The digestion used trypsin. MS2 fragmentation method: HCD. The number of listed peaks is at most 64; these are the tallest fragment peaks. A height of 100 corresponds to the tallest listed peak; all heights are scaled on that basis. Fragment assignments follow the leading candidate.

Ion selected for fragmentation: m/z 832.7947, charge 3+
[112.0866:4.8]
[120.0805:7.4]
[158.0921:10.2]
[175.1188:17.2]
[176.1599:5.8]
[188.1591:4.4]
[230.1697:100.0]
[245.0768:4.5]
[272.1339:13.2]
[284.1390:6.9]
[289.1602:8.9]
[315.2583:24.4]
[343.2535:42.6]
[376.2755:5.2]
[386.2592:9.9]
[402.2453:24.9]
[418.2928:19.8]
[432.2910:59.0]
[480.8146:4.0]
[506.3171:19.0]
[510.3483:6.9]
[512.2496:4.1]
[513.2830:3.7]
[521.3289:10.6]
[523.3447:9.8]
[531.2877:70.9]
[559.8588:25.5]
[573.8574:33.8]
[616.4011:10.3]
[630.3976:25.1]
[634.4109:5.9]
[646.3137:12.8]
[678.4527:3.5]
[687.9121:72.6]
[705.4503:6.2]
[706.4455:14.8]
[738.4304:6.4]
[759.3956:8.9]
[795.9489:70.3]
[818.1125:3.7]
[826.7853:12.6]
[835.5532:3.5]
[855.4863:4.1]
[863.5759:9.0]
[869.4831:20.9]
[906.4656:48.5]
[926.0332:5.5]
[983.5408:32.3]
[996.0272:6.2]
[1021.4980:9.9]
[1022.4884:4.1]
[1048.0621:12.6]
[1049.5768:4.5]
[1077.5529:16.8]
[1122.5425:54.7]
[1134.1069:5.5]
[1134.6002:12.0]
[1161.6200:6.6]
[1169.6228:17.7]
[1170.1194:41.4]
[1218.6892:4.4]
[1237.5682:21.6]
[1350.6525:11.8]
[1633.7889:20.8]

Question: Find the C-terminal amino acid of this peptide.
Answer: Arginine, symbol R.

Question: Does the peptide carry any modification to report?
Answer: Yes. On the peptide: a TMT 6/10/11-plex tag on the N-terminus and a TMT 6/10/11-plex tag on K3.

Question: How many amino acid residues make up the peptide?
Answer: Residues: 17.

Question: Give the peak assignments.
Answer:
R-NH3 immonium 112.0866
F immonium 120.0805
y1-NH3 158.0921
y1 175.1188
whole tag 230.1697
internal-DE 245.0768
y3-NH3 272.1339
internal-PW 284.1390
y3 289.1602
a1 315.2583
b1 343.2535
y4 402.2453
b3 2+ 432.2910
b4 2+ 480.8146
b2 506.3171
internal-PWLD 512.2496
y5-H2O 513.2830
internal-YK(+229.16) 521.3289
y5 531.2877
b5 2+ 573.8574
b6 2+ 630.3976
y6 646.3137
b7 2+ 687.9121
b8 2+ 738.4304
y7 759.3956
b9 2+ 795.9489
p-H2O 3+ 826.7853
b3 863.5759
b10 2+ 869.4831
y8 906.4656
b11 2+ 926.0332
b12 2+ 983.5408
y15 2+ 996.0272
y9 1021.4980
b13 2+ 1048.0621
y16 2+ 1077.5529
y10 1122.5425
b16 2+ 1161.6200
y11 1237.5682
y12 1350.6525
y14 1633.7889

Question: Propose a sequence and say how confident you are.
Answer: (+229.16)-IYK(+229.16)PWLDTDFIDELGGR 0.99

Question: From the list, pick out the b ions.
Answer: b1, b2, b3, b4, b5, b6, b7, b8, b9, b10, b11, b12, b13 and b16.

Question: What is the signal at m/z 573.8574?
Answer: The peak at m/z 573.8574 is b5 2+: the first 5 residues (IYKPW), charge 2+.

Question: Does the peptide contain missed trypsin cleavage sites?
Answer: None present.